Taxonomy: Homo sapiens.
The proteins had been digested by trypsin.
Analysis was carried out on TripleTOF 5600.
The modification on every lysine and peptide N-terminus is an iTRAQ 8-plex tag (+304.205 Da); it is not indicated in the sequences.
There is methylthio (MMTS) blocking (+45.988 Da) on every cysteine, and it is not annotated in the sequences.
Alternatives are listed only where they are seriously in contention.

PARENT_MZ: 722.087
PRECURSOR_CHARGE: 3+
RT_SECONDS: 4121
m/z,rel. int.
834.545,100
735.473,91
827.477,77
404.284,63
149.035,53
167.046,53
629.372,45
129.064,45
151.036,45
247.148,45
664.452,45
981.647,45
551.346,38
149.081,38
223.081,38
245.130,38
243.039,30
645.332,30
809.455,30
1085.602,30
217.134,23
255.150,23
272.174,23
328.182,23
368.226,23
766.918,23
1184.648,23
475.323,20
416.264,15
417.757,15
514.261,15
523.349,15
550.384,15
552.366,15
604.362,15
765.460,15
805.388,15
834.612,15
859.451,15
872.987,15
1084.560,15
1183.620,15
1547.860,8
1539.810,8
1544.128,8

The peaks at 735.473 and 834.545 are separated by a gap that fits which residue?
The peaks are 99.072 apart, matching valine (V) with residue mass 99.068.

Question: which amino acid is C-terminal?
R, arginine.

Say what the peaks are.
b5 = 834.55; b4 = 735.47; y7 = 827.48; b1 = 404.28; y5 = 629.37; b2 = 551.35; y7-18 = 809.46; y2 = 272.17; y3-17 = 368.23; a2 = 523.35; y9 = 1084.56

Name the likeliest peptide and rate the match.
VFLAVFVEQPTPFLPR (0.99)

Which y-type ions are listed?
y2, y5, y7 and y9.